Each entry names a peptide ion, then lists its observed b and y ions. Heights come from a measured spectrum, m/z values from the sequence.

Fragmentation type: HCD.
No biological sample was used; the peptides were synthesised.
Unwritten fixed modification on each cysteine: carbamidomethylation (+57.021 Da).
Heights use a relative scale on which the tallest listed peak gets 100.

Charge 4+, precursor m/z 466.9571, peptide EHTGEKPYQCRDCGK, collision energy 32
147.113	5	y1
204.134	3	y2
267.109	21	b2
364.165	13	y3
368.156	2	b3
395.171	31	y9+++
398.165	1	y6++
425.178	3	b4
437.869	3	y10+++
462.195	8	y7++
471.719	1	b8++
479.192	2	y4
499.891	9	y12+++
501.221	1	b12+++
533.573	34	y13+++
543.726	29	y8++
554.221	4	b5
573.572	5	b14+++
579.259	2	y14+++
592.253	100	y9++
635.293	2	y5
656.300	6	y10++
682.315	1	b6
720.822	3	y11++
749.332	4	y12++
795.324	5	y6
923.382	6	y7
1086.446	4	y8
1183.498	2	y9

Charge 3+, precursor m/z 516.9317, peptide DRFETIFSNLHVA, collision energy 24
189.123	13	y2
277.158	2	y5++
320.674	9	y6++
325.151	9	b5++
326.182	11	y3
381.693	10	b6++
394.208	73	y7++
439.266	8	y4
450.751	4	y8++
455.227	8	b7++
498.743	3	b8++
548.246	11	b4
553.309	22	y5
640.341	73	y6
649.294	99	b5
762.378	100	b6
787.410	93	y7
900.494	3	y8
909.446	11	b7

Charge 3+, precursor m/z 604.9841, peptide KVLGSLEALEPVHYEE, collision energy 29
148.060	20	y1
228.171	2	b2
277.103	1	y2
299.700	1	b6++
341.255	4	b3
364.221	8	b7++
387.177	34	y6++
398.276	1	b4
399.740	12	b8++
440.166	2	y3
451.698	1	y7++
456.282	2	b9++
485.308	9	b5
520.803	1	b10++
577.225	28	y4
598.392	17	b6
608.280	6	y10++
676.294	5	y5
687.393	3	b13++
727.435	36	b7
768.925	1	b14++
773.346	100	y6
798.472	85	b8
833.446	6	b15++
902.389	23	y7
911.556	27	b9
1015.473	8	y8
1040.599	9	b10
1086.510	5	y9

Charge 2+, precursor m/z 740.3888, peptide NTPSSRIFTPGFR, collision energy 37
175.119	100	y1
216.098	27	b2
476.262	52	y4
577.309	17	y5
632.844	58	y11++
724.378	45	y6
837.462	45	y7
1004.516	18	b9
1305.659	17	b12

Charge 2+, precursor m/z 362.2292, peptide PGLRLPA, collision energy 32
155.081	6	b2
187.108	18	y2
212.637	5	b4++
268.166	1	b3
269.179	3	b5++
285.192	1	y5++
300.192	2	y3
317.705	1	b6++
424.267	13	b4
456.293	5	y4
537.351	6	b5
569.377	12	y5
626.398	100	y6

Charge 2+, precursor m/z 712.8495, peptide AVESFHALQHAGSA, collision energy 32
171.113	100	b2
177.087	17	y2
300.155	25	b3
305.146	15	y4
387.187	20	b4
442.204	61	y5
446.225	31	y9++
560.780	70	b10++
596.299	51	b11++
624.810	39	b12++
627.797	21	y12++
668.326	29	b13++
671.315	21	b6
677.331	33	y13++
683.347	34	y7
742.352	20	b7
754.384	36	y8
855.436	37	b8
891.443	44	y9
983.495	74	b9
1038.512	26	y10
1125.544	23	y11
1254.586	23	y12

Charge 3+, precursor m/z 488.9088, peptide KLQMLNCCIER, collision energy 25
175.119	75	y1
242.186	14	b2
289.142	12	y4++
304.162	62	y2
364.710	8	b6++
369.157	40	y5++
370.245	39	b3
417.246	100	y3
426.179	19	y6++
444.725	28	b7++
501.285	62	b4
548.241	14	y8++
577.276	70	y4
614.369	42	b5
728.412	23	b6
737.307	38	y5
851.350	22	y6

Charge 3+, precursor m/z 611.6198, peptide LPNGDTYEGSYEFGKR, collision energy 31
175.119	34	y1
211.144	10	b2
254.156	17	y4++
360.235	34	y3
400.208	18	y6++
443.725	17	y7++
472.235	29	y8++
507.304	93	y4
536.757	16	y9++
598.283	18	b6
618.288	16	y10++
636.346	87	y5
668.812	29	y11++
726.326	10	y12++
754.836	57	y13++
761.346	23	b7
799.410	46	y6
811.858	84	y14++
860.384	54	y15++
886.442	28	y7
943.463	100	y8
1072.506	42	y9
1336.617	5	y11

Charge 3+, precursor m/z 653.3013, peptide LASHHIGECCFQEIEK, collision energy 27
147.113	14	y1
185.128	21	b2
272.160	2	b3
276.155	11	y2
358.696	6	b7++
389.239	9	y3
409.219	6	b4
423.217	14	b8++
477.223	2	y7++
503.232	20	b9++
518.282	19	y4
546.278	17	b5
557.239	13	y8++
583.247	11	b10++
646.341	16	y5
650.271	7	y10++
656.782	5	b11++
659.362	10	b6
706.813	10	y11++
716.384	3	b7
720.811	11	b12++
775.342	22	y12++
785.332	39	b13++
793.409	28	y6
841.874	10	b14++
843.872	18	y13++
845.426	9	b8
887.388	100	y14++
906.396	7	b15++
922.906	65	y15++
953.440	24	y7
1005.457	6	b9
1113.470	14	y8
1242.513	2	y9
1299.534	15	y10
1412.618	5	y11
1549.677	3	y12